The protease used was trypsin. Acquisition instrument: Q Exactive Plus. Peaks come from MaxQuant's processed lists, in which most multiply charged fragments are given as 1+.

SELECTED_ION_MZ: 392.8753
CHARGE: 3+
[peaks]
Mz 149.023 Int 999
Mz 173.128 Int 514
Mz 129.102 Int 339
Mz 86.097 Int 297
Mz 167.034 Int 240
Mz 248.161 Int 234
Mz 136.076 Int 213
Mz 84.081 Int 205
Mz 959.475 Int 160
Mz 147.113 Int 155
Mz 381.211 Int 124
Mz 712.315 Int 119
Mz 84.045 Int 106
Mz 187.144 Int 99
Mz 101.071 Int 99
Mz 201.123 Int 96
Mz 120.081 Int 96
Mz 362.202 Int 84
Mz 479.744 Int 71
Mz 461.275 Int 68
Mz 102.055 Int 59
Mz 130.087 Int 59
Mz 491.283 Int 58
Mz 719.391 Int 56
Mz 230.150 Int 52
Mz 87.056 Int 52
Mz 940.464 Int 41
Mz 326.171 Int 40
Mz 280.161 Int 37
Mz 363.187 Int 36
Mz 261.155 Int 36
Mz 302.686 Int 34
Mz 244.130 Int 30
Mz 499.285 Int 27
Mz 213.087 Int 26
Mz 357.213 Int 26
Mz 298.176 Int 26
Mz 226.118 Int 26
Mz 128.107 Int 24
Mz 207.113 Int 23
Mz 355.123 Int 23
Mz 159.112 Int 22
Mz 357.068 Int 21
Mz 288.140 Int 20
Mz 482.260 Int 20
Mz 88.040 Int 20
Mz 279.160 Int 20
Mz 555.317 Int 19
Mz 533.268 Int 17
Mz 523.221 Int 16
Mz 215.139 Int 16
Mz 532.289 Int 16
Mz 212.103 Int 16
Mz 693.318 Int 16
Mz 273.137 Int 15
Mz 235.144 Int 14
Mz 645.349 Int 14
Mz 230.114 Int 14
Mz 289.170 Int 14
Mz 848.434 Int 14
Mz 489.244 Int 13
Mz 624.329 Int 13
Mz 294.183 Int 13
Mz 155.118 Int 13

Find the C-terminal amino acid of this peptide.
Lysine, symbol K.

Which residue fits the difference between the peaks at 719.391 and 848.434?
The peaks are 129.043 apart, matching glutamate (E) with residue mass 129.043.

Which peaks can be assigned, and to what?
y1 +K 147.113, y2 +T 248.161, y3 +D 363.187, y4 +K 491.283, y5++ +I 302.686, y6 +D 719.391, y7 +E 848.434, y8+++ +Q 326.171, b2 +SL 201.123, y1-H2O 129.102, y1-NH3 130.087, y2-H2O 230.150, y8-NH3 959.475, y8-H2O++ 479.744, a2 173.128, internal DIK 357.213, imm E-H2O 84.045, imm K-NH3 84.081, imm L/I 86.097, imm D 88.040, imm Q 101.071, imm E 102.055

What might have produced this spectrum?
SLQEDIKDTK
ID confidence: 99%
Next best: none close